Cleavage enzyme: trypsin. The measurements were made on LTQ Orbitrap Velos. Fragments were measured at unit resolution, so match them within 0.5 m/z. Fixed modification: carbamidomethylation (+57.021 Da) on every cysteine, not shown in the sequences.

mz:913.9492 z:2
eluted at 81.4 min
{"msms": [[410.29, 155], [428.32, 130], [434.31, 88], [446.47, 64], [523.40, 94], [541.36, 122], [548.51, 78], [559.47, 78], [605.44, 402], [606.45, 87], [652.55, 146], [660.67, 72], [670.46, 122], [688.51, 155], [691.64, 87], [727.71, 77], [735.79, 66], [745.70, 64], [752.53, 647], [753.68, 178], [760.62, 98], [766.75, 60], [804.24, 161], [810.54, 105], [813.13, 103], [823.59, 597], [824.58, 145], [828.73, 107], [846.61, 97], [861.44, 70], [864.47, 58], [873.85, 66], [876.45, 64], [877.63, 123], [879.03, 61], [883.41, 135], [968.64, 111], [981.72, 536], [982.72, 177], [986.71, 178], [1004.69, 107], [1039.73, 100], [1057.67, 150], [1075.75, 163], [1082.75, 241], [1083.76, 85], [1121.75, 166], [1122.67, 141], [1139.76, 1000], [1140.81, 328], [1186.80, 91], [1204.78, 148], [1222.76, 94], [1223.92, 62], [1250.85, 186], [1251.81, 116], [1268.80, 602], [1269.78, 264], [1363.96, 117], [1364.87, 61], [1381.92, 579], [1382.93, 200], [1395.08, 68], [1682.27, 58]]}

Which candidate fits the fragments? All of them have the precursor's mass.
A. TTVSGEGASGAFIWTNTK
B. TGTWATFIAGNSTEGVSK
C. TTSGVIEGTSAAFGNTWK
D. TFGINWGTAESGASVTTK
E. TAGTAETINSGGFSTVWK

Answer: C

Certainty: secure
Assignments: 428.32 b5-H2O | 434.31 y3 | 446.47 b5 | 548.51 y4 | 559.47 b6 | 605.44 y5 | 606.45 y5 13C | 660.67 a7 | 670.46 b7-H2O | 688.51 b7 | 691.64 y13(2+) | 727.71 b8-H2O | 745.70 b8 | 752.53 y6 | 753.68 y6 13C | 760.62 y15-H2O(2+) | 804.24 y16-H2O(2+) | 813.13 y16(2+) | 823.59 y7 | 824.58 y7 13C | 846.61 b9 | 877.63 y8-NH3 | 981.72 y9 | 982.72 y9 13C | 986.71 b11-H2O | 1004.69 b11 | 1057.67 b12-H2O | 1075.75 b12 | 1082.75 y10 | 1083.76 y10 13C | 1121.75 y11-H2O | 1139.76 y11 | 1140.81 y11 13C | 1204.78 b13-H2O | 1222.76 b13 | 1223.92 b13 13C | 1250.85 y12-H2O | 1251.81 y12-H2O 13C | 1268.80 y12 | 1269.78 y12 13C | 1363.96 y13-H2O | 1381.92 y13 | 1382.93 y13 13C